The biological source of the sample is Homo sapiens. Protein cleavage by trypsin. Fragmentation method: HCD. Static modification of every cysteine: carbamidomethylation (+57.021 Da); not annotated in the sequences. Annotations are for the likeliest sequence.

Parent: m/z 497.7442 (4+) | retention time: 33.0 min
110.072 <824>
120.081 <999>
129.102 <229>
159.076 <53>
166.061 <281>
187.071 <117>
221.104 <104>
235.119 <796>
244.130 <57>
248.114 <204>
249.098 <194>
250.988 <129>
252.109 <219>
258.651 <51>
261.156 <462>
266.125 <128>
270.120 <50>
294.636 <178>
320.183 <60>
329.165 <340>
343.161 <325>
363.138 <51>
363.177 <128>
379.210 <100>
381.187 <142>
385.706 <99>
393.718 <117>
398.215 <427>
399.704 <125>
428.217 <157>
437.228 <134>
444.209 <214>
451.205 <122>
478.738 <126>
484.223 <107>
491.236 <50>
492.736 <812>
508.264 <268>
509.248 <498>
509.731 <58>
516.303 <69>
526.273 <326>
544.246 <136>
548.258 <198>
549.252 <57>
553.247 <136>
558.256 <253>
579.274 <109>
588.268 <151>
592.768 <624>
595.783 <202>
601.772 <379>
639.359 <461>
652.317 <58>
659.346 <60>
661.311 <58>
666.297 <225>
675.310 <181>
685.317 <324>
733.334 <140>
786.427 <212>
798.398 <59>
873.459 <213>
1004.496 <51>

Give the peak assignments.
261.156 (y2 +NK) | 398.215 (y3 +H) | 526.273 (y4 +Q) | 639.359 (y5 +L) | 320.183 (y5^2+) | 786.427 (y6 +F) | 393.718 (y6^2+) | 873.459 (y7 +S) | 437.228 (y7^2+) | 1004.496 (y8 +M) | 595.783 (y10^2+ +GE) | 235.119 (b2 +PH) | 363.177 (b3 +Q) | 548.258 (b5 +GQ) | 685.317 (b6 +H) | 343.161 (b6^2+) | 798.398 (b7 +I) | 399.704 (b7^2+) | 428.217 (b8^2+ +G) | 492.736 (b9^2+ +E) | 558.256 (b10^2+ +M) | 601.772 (b11^2+ +S) | 675.310 (b12^2+ +F) | 129.102 (y1-H2O) | 244.130 (y2-NH3) | 381.187 (y3-NH3) | 508.264 (y4-H2O) | 509.248 (y4-NH3) | 484.223 (b9-NH3^2+) | 549.252 (b10-H2O^2+) | 592.768 (b11-H2O^2+) | 666.297 (b12-H2O^2+) | 159.076 (int GE-CO) | 187.071 (int GE) | 252.109 (int HN) | 266.125 (int HQ) | 379.210 (int QHI) | 451.205 (int HQGQ) | 110.072 (imm(H)) | 120.081 (imm(F))

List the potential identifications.
PHQGQHIGEMSFLQHNK
Conf.: near certain, 99%